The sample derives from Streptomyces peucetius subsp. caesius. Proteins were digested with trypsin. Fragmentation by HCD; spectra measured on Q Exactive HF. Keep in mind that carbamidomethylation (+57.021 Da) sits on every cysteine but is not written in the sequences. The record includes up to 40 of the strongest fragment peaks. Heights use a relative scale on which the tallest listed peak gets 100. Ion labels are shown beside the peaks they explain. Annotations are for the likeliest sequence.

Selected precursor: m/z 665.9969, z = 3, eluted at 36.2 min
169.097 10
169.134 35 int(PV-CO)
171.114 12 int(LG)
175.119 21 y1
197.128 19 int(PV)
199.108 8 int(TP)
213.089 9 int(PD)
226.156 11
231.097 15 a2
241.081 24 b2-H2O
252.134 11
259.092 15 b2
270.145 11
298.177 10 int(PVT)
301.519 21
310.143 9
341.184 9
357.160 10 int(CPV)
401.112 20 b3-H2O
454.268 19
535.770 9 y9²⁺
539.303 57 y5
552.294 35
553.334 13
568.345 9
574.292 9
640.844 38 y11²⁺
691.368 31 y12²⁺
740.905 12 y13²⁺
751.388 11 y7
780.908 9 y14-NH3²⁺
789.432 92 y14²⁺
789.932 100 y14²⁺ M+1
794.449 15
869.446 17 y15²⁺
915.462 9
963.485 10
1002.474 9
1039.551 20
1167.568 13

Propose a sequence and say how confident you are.
#1 EECPVTPLRYPDGHLGR | 0.99

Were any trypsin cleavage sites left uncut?
1 missed: after R9.

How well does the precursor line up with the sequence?
The calculated value is m/z 665.9950, and the resulting error is +2.8 ppm.